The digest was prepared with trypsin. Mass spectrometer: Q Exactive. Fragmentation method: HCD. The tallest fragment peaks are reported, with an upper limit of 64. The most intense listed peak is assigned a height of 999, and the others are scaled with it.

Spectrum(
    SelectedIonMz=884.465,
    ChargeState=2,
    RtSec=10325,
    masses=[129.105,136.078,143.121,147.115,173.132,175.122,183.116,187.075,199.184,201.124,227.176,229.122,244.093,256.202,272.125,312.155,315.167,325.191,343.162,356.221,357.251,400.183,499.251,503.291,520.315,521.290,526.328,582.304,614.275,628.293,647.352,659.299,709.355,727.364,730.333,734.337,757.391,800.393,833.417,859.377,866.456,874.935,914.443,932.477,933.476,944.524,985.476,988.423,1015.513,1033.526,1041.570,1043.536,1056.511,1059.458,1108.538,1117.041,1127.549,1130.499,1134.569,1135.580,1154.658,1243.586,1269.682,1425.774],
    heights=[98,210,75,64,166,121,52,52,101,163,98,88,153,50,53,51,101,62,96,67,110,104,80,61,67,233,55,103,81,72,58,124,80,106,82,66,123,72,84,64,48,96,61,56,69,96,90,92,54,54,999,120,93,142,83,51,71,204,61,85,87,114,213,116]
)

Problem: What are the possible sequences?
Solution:
  DAGVGVDLPPSLSGGLASR, 99%

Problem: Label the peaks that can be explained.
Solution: 175.122 y1, 503.291 y5, 647.352 y7, 944.524 y10, 1041.570 y11, 521.290 y11++, 1154.658 y12, 1269.682 y13, 1425.774 y15, 187.075 b2, 244.093 b3, 343.162 b4, 400.183 b5, 499.251 b6, 614.275 b7, 727.364 b8, 709.355 b8-H2O, 315.167 a4, 272.125 internal GVD